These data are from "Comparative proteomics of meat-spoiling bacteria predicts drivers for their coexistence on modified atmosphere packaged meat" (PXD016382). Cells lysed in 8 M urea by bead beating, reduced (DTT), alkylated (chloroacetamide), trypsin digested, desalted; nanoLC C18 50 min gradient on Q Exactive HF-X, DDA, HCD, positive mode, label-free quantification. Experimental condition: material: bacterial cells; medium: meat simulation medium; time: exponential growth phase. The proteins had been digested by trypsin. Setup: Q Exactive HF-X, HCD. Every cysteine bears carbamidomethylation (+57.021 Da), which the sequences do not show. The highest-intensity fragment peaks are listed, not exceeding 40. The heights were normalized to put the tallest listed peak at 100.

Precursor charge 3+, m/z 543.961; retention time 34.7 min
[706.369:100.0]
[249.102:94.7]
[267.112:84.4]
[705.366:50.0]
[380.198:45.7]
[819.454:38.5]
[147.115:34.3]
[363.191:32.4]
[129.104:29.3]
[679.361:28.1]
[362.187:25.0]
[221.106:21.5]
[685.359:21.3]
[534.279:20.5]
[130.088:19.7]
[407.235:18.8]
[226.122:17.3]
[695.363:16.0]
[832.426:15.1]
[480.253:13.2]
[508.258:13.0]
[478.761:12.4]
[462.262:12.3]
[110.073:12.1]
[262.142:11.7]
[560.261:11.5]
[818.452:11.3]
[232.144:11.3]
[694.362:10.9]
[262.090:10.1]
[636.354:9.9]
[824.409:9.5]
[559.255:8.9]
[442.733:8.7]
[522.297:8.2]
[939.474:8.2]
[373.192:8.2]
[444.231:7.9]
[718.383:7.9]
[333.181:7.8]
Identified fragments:
y1: 147.115
y3: 363.191
y4: 462.262
y6: 718.383
y7: 832.426
y12^2: 694.362
b6: 685.359
y1-H2O: 129.104
y1-NH3: 130.088
b2-NH3: 226.122
Best candidate: NKEIEALNQQVSEK (high, 99%)
Modified residues: none; Theoretical neutral mass: 1628.8370 Da; Organism: Carnobacterium maltaromaticum; Measured neutral mass: 1628.861 Da; Order not shown by the fragments: N1-K2, E3-A6, S12-E13
Probable second peptide in the scan: EHLPQFADK, charge 2, m/z 542.78; its peaks: y2 262.142, b2 267.112, y3 333.181, b3 380.198, y4 480.253, y6 705.366, y7 818.452